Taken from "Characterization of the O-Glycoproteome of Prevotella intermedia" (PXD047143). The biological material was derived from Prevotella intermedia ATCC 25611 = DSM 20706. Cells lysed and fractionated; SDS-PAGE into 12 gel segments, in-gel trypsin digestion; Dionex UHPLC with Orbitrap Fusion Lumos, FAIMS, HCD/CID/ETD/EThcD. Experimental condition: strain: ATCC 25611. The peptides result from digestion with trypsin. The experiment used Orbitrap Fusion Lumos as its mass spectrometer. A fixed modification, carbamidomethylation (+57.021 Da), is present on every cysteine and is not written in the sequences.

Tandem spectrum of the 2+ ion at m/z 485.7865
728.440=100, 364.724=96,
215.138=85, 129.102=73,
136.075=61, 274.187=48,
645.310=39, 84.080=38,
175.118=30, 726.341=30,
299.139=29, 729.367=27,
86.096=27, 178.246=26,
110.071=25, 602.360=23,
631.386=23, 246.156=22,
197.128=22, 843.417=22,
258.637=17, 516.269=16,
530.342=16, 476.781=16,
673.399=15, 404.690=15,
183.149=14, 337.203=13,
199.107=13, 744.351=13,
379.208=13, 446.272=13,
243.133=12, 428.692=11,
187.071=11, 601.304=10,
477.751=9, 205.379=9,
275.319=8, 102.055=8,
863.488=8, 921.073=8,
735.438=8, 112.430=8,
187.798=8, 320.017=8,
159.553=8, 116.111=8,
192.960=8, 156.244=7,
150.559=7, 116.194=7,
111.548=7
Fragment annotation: 175.118 y(1), 530.342 y(4), 631.386 y(5), 728.440 y(6), 364.724 y(6)^2, 243.133 b(2), 102.055 a(1), 215.138 a(2), 476.781 parent-18^2, 84.080 Imm-K-17, 86.096 Imm-L/I
First choice: ELPTNIKR - very likely, 95%
PTMs: none
Monoisotopic mass: 969.5607 Da
Precursor error: -2.3 ppm
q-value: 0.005
Residues whose order the peaks leave open: E1-L2, N5-K7